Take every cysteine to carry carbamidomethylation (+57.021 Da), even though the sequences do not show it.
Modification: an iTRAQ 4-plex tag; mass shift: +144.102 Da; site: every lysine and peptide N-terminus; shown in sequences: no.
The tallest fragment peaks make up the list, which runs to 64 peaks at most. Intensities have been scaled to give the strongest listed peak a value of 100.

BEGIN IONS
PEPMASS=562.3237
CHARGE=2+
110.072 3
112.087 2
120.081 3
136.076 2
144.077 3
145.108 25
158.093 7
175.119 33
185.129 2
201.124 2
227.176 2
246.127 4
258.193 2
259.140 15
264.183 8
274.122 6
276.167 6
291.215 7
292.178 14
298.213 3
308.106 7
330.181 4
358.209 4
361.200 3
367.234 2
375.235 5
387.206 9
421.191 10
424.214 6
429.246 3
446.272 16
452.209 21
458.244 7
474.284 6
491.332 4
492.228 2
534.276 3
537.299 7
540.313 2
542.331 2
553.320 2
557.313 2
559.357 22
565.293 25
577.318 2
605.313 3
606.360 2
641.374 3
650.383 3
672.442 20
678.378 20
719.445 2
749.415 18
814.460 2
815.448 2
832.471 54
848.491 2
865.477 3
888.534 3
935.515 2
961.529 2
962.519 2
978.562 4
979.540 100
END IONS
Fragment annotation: 832.471 [y7], 175.119 [y1], 565.293 [b3], 145.108 [tag ion], 559.357 [y5], 452.209 [b2], 672.442 [y6], 678.378 [b4], 749.415 [b5], 446.272 [y4], 259.140 [y2-NH3], 292.178 [b1], 387.206 [internal CLL], 264.183 [a1], 458.244 [internal CLLA], 537.299 [a3], 158.093 [y1-NH3], 424.214 [a2], 276.167 [y2], 274.122 [internal CL], 375.235 [y3], 358.209 [y3-NH3], 246.127 [internal CL-CO], 298.213 [internal LLA], 650.383 [a4], 429.246 [y4-NH3], 120.081 [immonium F], 815.448 [y7-NH3], 201.124 [internal VT], 227.176 [internal LL], 112.087 [immonium R-NH3], 553.320 [prec-H2O 2+], 542.331 [y5-NH3], 848.491 [b6], 185.129 [internal LA], 814.460 [y7-H2O]
Leading candidate: FCLLAVTR
Estimated confidence: secure, 99%
Runners-up: nothing close
Modified residues: only the fixed ones | Chemical formula: C48[13C]3H86N13[15N]O12S | Monoisotopic mass: 1122.6341 Da | Precursor mass error: -1.1 ppm | Bond coverage: 7 of 7 | Source protein: Lymphocyte antigen 6K (Ly6k, Q9CWP4) | Protein's organism: Mus musculus | Measured neutral mass: 1122.633 Da

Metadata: Organism of origin: Mus musculus. The sample: material: sperm; itraq mix: Cmtm4 knockout and wild type. The protease used was trypsin. The data come from Q Exactive.